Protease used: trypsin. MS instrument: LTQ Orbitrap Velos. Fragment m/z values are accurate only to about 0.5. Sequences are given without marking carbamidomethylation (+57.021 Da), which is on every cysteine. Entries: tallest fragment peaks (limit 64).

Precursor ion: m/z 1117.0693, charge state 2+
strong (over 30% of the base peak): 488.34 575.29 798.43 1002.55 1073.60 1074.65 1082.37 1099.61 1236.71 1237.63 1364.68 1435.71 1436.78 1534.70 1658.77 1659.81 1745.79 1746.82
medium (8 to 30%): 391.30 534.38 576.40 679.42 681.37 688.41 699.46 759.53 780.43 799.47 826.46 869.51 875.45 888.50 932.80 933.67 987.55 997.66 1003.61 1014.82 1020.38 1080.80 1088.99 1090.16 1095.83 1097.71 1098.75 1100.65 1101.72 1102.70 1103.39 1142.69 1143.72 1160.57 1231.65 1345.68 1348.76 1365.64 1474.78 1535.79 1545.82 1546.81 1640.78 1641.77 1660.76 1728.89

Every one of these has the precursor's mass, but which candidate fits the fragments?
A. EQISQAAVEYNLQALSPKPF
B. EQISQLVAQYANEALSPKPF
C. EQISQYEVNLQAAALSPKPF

Answer: B, EQISQLVAQYANEALSPKPF. Match counts for b and y ions: 10 for A, 23 for B and 11 for C.

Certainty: high, 99%
Ions assigned:
mz,ion
391.30,y3
488.34,y4
575.29,y5
576.40,y5 M+1
681.37,b6-H2O
688.41,y6
699.46,b6
759.53,y7
780.43,b7-H2O
798.43,b7
799.47,b7 M+1
869.51,b8
888.50,y8
997.66,b9
1002.55,y9
1003.61,y9 M+1
1073.60,y10
1074.65,y10 M+1
1142.69,b10-H2O
1160.57,b10
1231.65,b11
1236.71,y11
1237.63,y11 M+1
1345.68,b12
1364.68,y12
1365.64,y12 M+1
1435.71,y13
1436.78,y13 M+1
1474.78,b13
1534.70,y14
1535.79,y14 M+1
1545.82,b14
1546.81,b14 M+1
1640.78,b15-H2O
1641.77,b15-NH3
1658.77,b15
1659.81,b15 M+1
1728.89,b16-NH3
1745.79,b16
1746.82,b16 M+1